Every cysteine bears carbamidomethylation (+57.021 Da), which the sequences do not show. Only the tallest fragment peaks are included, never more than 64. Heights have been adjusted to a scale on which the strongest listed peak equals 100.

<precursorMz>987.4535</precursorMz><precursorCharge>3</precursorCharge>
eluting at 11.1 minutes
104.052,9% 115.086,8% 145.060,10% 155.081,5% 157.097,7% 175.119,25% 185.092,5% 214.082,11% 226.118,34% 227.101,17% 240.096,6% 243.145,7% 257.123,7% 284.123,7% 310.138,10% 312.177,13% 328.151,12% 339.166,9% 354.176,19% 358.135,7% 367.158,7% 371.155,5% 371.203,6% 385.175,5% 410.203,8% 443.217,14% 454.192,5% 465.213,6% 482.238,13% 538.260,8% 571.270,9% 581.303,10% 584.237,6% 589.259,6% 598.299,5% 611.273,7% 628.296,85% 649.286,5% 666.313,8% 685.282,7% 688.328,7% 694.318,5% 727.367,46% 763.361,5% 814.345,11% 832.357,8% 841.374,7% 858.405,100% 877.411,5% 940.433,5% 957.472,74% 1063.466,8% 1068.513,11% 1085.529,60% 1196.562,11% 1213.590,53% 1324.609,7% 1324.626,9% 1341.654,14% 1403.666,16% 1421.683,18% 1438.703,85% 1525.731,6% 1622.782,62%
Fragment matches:
- y_1 +R, 175.119
- y_2 +H, 312.177
- y_3 +M, 443.217
- y_4 +Q, 571.270
- y_5 +G, 628.296
- y_6 +V, 727.367
- y_7 +M, 858.405
- y_8 +V, 957.472
- y_9 +Q, 1085.529
- y_10 +Q, 1213.590
- y_11 +Q, 1341.654
- y_12 +P, 1438.703
- y_13 +S, 1525.731
- y_14 +P, 1622.782
- y_15^2 +M, 877.411
- b_2 +SG, 145.060
- b_11, 1063.466
- y_5-17, 611.273
- y_7-17, 841.374
- y_9-17, 1068.513
- y_10-17, 1196.562
- y_11-17, 1324.626
- y_12-17, 1421.683
- b_3-18, 214.082
- b_5-18, 358.135
- b_8-18, 685.282
- internal GP, 155.081
- internal VG, 157.097
- internal PS, 185.092
- internal PQ, 226.118
- internal PE, 227.101
- internal QQ, 257.123
- internal GPE, 284.123
- internal PET-18, 310.138
- internal PET, 328.151
- internal PQQ, 354.176
- internal SGPE, 371.155
- internal PSPQ, 410.203
- internal PQQQ, 482.238
- internal PSPQQ, 538.260
- internal PQQQV, 581.303
- internal PETFN, 589.259
- internal PETFNV, 688.328
- immonium M, 104.052
ID: SGSSGPETFNVGSMPSPQQQVMVGQMHR (secure, 99%)
Elemental formula: C122H194N38O42S3 | Error: +0.4 ppm | Matched intensity: 87% | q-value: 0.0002

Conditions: Cleaved with trypsin. Analysis was carried out on Orbitrap Fusion Lumos.